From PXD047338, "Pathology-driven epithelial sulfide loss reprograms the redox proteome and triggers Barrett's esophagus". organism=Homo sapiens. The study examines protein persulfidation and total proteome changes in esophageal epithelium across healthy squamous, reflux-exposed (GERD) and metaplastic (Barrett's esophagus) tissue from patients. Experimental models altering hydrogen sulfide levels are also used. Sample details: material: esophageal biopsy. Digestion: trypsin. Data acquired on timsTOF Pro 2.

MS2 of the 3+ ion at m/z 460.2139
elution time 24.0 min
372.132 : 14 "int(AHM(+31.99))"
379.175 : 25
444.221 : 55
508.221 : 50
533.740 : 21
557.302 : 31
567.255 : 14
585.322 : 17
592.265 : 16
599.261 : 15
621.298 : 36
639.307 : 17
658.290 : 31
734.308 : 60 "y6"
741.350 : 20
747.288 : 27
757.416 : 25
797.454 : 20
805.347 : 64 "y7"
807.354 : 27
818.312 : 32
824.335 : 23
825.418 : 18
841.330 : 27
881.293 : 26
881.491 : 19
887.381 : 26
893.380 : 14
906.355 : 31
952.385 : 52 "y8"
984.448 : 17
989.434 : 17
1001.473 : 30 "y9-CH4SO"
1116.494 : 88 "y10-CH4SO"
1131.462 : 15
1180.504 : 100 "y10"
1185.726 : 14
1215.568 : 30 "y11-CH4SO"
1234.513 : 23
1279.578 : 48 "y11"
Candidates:
* VVDLM(+15.99)AHM(+31.99)ASKE 40%
* another sequence or form 60%